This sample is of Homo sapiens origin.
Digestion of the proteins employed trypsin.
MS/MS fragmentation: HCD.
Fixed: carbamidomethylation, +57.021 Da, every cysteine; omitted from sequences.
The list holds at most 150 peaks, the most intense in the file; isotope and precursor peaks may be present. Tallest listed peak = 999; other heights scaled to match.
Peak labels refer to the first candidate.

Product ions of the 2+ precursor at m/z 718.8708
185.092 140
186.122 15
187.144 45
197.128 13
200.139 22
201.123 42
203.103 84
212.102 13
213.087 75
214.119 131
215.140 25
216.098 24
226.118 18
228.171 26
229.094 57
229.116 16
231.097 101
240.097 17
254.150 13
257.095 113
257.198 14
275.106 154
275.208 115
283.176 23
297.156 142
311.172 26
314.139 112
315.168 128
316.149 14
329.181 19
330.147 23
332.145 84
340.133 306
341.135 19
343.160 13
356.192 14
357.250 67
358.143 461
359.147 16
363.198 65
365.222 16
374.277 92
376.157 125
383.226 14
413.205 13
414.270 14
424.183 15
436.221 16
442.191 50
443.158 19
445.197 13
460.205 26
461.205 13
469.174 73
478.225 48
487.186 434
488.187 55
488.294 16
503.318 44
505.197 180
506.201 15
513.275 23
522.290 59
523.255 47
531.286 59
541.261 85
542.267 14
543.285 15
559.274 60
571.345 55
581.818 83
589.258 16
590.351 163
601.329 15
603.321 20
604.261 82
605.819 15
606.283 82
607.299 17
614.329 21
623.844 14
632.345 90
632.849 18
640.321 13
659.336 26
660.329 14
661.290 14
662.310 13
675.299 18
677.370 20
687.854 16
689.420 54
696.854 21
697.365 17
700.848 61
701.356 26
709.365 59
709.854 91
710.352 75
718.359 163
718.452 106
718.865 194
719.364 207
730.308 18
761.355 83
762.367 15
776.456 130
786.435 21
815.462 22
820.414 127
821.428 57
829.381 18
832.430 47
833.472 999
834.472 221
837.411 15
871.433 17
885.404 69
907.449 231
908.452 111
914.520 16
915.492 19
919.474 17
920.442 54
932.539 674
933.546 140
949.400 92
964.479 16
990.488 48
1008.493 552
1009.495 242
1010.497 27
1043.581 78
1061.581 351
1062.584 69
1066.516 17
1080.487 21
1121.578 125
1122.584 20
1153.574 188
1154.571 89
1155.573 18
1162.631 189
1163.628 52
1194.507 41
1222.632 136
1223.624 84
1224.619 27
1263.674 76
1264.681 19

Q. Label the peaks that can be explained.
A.
- 833.472: y8
- 932.539: y9
- 358.143: b3-H2O
- 487.186: b4-H2O
- 1061.581: y10
- 834.472: y8 iso1
- 719.364: parent 2+ iso1
- 718.865: parent 2+
- 1162.631: y11
- 505.197: b4
- 590.351: y5
- 275.106: b2
- 933.546: y9 iso1
- 185.092: int TT-H2O
- 776.456: y7
- 376.157: b3
- 275.208: y2
- 257.095: b2-H2O
- 231.097: int TE
- 374.277: y3
- 709.854: parent-H2O 2+
- 632.345: y12 2+
- 203.103: int TT
- 332.145: int TTE
- 581.818: y11 2+
- 604.261: b5
- 1043.581: y10-H2O
- 1263.674: y12
- 213.087: int TE-H2O
- 710.352: parent-H2O 2+ iso1
- 1062.584: y10 iso1
- 357.250: y3-NH3
- 522.290: y10-H2O 2+
- 488.187: b4-H2O iso1
- 689.420: y6
- 1163.628: y11 iso1
- 503.318: y4
- 201.123: int EV-CO
- 228.171: int VK
- 815.462: y8-H2O
- 1264.681: y12 iso1
- 632.849: y12 2+ iso1
- 730.308: b7-H2O
- 829.381: b8-H2O
- 229.116: int EV
- 914.520: y9-H2O
- 359.147: b3-H2O iso1
- 506.201: b4 iso1
- 316.149: int VSE
- 661.290: b6
- 257.198: y2-H2O

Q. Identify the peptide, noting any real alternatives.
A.
* [Acetyl]-MTTEVGSVSEVKK (99%)